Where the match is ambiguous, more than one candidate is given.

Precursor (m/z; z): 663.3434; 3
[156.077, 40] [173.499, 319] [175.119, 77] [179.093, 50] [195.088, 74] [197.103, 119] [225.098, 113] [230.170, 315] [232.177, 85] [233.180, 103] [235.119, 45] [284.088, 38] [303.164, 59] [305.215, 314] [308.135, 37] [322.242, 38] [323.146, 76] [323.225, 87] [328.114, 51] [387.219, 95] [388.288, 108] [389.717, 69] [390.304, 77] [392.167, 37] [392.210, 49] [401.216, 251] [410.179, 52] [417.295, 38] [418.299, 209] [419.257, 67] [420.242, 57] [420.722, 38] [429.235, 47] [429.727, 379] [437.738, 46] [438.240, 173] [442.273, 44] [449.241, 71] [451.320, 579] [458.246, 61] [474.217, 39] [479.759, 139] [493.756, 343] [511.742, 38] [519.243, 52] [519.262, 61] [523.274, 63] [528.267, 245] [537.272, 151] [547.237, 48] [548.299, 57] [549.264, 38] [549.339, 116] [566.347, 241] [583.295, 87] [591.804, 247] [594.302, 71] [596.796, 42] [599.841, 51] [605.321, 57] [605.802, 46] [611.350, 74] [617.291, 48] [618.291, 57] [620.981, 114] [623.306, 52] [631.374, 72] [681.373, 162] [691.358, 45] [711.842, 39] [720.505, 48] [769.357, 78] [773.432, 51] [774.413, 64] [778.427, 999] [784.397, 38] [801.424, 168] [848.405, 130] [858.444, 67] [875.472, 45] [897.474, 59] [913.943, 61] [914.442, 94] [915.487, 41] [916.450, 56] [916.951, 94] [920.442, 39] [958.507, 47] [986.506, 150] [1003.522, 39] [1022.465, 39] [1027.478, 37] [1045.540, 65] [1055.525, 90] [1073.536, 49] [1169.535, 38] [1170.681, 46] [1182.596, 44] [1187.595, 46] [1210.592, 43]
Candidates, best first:
1. [+304.2071]-LMDHGQSHPDDK[+304.2071]	99%
PTMs: a TMTpro tag on the N-terminus and a TMTpro tag on K12
Chemical formula: C72[13C]14H136N20[15N]4O27S
Error: +0.3 ppm
Observed mass: 1987.008 Da
Matched peaks: y4 (778.427); y1 (451.320); b5 2+ (429.727); b6 2+ (493.756); intact tag (305.215); b4 2+ (401.216); b7-H2O 2+ (528.267); y2 (566.347); b1 (418.299); b4 (801.424); y3 (681.373); b7 2+ (537.272); b6 (986.506); internal SH-CO (197.103); b2 (549.339); internal SH (225.098); b7-H2O (1055.525); b11 2+ (769.357); a1 (390.304); internal HGQ (323.146); internal HG (195.088); y5-H2O 2+ (449.241); y8 2+ (594.302); y4 2+ (389.717); b5 (858.444); a7 (1045.540); y5 2+ (458.246); y5-H2O (897.474); internal HGQS (410.179); internal PDD (328.114); a4 (773.432); b7 (1073.536); b4-H2O 2+ (392.210); a6 (958.507); y8 (1187.595); b8 2+ (605.802); internal HP (235.119); a8 (1182.596); b8 (1210.592); b8-H2O 2+ (596.796); y5 (915.487); b10 2+ (711.842); b5-H2O 2+ (420.722)

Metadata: Biological source: Rattus norvegicus. Recorded for this sample: material: whole brain. The enzyme used for digestion was trypsin. Fragmentation was carried out by HCD, with Orbitrap Fusion as the instrument.